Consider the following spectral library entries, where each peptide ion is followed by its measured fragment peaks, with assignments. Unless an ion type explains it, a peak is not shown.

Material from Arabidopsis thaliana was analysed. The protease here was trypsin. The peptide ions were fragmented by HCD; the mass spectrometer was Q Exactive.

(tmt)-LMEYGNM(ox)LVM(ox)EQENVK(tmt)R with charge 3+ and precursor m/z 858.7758
175.119 0.10 [y1]
230.170 0.21 [cleaved tag]
315.259 0.07 [a1]
343.254 0.15 [b1]
373.246 0.06 [y4 2+]
474.294 0.09 [b2]
501.798 0.09 [y6 2+]
603.337 0.16 [b3]
766.404 0.09 [b4]
823.422 0.12 [b5]
837.444 1.00 [parent-CH4SO 3+]
909.467 0.05 [a6]
937.464 0.14 [b6]
1020.503 0.09 [b7-CH4SO]
1214.664 0.13 [y8-CH4SO]
Probability correct: 99%

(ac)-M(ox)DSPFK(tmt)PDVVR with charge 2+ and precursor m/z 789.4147
175.119 0.17 [y1]
190.053 0.06 [b1]
230.170 0.17 [cleaved tag]
241.082 0.03 [b2-CH4SO]
373.255 0.19 [y3]
568.309 0.03 [y5-NH3]
585.336 0.11 [y5]
593.860 0.14 [y8 2+]
602.385 0.04 [internal PFK(tmt)]
637.376 0.47 [y9 2+]
689.414 0.03 [internal SPFK(tmt)]
694.888 0.05 [y10 2+]
757.413 1.00 [parent-CH4SO 2+]
929.495 0.08 [b6-CH4SO]
993.494 0.03 [b6]
1141.569 0.09 [b8-CH4SO]
1186.716 0.07 [y8]
Probability correct: 99%

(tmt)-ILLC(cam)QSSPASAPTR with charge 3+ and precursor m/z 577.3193
133.043 0.28 [imm C(cam)]
230.170 0.33 [cleaved tag]
343.252 0.13 [b1]
350.193 0.17 [y7 2+]
356.192 0.16 [y3-NH3]
373.219 0.10 [y3]
456.338 0.47 [b2]
531.288 0.28 [y5]
569.421 0.75 [b3]
602.325 0.25 [y6]
699.378 1.00 [y7]
729.452 0.32 [b4]
786.413 0.22 [y8]
873.445 0.19 [y9]
Probability correct: 99%